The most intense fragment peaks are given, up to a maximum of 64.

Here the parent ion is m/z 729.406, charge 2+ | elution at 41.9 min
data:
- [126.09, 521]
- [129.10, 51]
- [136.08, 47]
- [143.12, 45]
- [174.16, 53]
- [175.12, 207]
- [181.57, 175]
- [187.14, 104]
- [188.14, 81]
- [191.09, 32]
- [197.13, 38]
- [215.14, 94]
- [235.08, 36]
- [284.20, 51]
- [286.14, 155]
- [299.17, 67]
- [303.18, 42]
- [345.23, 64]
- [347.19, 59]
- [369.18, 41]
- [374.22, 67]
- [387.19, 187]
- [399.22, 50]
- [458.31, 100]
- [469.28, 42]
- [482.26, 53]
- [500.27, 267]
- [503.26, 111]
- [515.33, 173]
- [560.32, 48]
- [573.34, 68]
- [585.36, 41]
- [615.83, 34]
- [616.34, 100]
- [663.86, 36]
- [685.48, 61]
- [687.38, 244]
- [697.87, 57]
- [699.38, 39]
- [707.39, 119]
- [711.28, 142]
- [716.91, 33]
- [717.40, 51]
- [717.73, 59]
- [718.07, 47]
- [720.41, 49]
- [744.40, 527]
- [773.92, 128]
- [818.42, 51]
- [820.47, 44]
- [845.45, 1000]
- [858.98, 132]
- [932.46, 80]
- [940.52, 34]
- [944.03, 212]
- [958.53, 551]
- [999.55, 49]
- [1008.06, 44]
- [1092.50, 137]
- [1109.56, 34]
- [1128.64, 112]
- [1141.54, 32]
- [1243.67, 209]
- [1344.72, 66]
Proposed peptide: ITDK(ac)LTGNDIK(ac)R (confidence 90%)
Monoisotopic mass: 1456.7886 Da; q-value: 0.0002; Source protein: Serine/threonine-protein kinase TOR1 (TOR1, P35169); Protein positions: 2425-2436; Taxon: Saccharomyces cerevisiae; Measured neutral mass: 1456.797 Da; Order taken from the database: none
Peak assignments: {"imm. K(ac)-NH3": 126.09, "imm. K(ac)": 143.12, "y1": 175.12, "a2": 187.14, "b2-H2O": 197.13, "b2": 215.14, "K(ac)L internal": 284.20, "DK(ac) internal": 286.14, "y2": 345.23, "TDK(ac)-H2O internal": 369.18, "TDK(ac) internal": 387.19, "DK(ac)L internal": 399.22, "y3": 458.31, "b4-H2O": 482.26, "b4": 500.27, "y4": 573.34, "y11-H2O^2": 663.86, "y5": 687.38, "y6": 744.40, "y7": 845.45, "y8-H2O": 940.52, "y8": 958.53, "y9": 1128.64, "y10": 1243.67, "y11": 1344.72}

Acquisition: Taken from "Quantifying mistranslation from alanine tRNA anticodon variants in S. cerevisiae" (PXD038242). Organism(s): Saccharomyces cerevisiae. Sample conditions: material: cells; medium: medium lacking leucine and uracil. Proteolytic enzyme: trypsin. MS instrument: Orbitrap Eclipse | fragmentation: HCD.